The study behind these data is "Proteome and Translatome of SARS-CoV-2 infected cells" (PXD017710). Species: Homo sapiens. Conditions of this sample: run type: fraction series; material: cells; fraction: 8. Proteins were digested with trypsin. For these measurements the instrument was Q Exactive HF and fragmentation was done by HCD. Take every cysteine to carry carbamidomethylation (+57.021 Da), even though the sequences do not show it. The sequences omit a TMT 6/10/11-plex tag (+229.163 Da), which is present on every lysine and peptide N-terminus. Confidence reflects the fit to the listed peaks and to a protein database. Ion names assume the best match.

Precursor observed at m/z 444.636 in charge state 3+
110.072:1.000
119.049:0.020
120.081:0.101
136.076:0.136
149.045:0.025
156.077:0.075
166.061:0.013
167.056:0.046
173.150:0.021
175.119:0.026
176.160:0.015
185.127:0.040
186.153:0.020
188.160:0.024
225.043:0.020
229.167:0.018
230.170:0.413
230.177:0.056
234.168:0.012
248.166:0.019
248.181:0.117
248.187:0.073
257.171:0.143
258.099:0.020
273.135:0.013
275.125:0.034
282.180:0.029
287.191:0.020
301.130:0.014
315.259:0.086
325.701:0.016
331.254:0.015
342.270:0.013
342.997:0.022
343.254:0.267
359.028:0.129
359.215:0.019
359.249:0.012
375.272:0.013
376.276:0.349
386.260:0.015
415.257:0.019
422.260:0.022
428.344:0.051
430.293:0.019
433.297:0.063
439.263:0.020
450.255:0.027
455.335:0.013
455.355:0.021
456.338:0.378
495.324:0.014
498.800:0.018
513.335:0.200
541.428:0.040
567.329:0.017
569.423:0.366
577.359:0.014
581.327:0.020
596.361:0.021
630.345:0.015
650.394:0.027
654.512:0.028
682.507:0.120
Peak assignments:
376.276: y1
513.335: y2
257.171: y2²⁺
650.394: y3
325.701: y3²⁺
495.324: y6²⁺
343.254: b1
456.338: b2
569.423: b3
682.507: b4
359.249: y1-NH3
315.259: a1
428.344: a2
541.428: a3
654.512: a4
275.125: internal-HH
110.072: imm H
230.170: whole tag
Proposed sequence: LILLHHK (confidence 99%)
Modifications: only the fixed ones; Molecular formula: C58[13C]8H112N14[15N]2O12; Theoretical neutral mass: 1330.8855 Da; Bonds covered: 6 of 6; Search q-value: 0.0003; Taxon: Homo sapiens; Order taken from the database: none